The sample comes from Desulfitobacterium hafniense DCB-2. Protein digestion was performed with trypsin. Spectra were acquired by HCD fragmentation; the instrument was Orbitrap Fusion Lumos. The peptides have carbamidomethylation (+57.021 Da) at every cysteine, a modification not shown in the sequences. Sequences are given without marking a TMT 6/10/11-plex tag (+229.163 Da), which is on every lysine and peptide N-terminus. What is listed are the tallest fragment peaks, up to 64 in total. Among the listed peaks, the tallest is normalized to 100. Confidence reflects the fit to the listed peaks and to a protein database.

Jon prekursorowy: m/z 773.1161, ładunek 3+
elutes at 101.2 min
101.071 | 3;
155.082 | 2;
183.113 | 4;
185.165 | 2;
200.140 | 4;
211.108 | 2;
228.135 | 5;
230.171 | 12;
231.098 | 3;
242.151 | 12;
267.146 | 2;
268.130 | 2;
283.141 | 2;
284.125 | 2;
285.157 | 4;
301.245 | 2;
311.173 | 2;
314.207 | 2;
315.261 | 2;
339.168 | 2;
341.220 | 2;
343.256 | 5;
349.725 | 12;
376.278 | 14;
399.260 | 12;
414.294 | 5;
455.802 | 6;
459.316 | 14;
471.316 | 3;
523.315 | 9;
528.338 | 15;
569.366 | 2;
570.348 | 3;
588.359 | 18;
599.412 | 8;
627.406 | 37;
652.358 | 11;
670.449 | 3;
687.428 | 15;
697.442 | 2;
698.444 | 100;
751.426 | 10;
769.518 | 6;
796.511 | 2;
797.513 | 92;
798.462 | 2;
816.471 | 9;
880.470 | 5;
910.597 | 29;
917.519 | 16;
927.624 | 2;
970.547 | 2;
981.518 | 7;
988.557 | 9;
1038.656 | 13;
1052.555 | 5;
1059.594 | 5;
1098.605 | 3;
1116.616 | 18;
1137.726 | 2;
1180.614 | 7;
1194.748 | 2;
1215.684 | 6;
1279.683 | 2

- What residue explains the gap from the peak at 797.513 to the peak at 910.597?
  The residue matching the gap of 113.084 is leucine or isoleucine (L/I), residue mass 113.084.

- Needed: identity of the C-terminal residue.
  Lysine, K.

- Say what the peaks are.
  {"Q immonium": 101.071, "int(QV-CO)": 200.140, "int(QV)": 228.135, "whole tag": 230.171, "int(TE)": 231.098, "int(IQ)": 242.151, "int(QVG)": 285.157, "a1": 315.261, "int(VIQ)": 341.220, "b1": 343.256, "y1": 376.278, "b2": 414.294, "y2-CH4SO": 459.316, "b3": 471.316, "y2": 523.315, "b4": 528.338, "y3-CH4SO": 588.359, "a5": 599.412, "b5": 627.406, "y3": 652.358, "a6": 670.449, "y4-CH4SO": 687.428, "b6": 698.444, "y4": 751.426, "a7": 769.518, "b7": 797.513, "y5-CH4SO": 816.471, "y5": 880.470, "b8": 910.597, "y6-CH4SO": 917.519, "y6": 981.518, "y7-CH4SO": 988.557, "b9": 1038.656, "y7": 1052.555, "y8-CH4SO": 1059.594, "y9-CH4SO": 1116.616, "b10": 1137.726, "y9": 1180.614, "b11": 1194.748, "y10-CH4SO": 1215.684, "y10": 1279.683}

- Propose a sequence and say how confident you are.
  LAGGVAVIQVGAATEVEM[Oxidation]K
Conf.: 0.99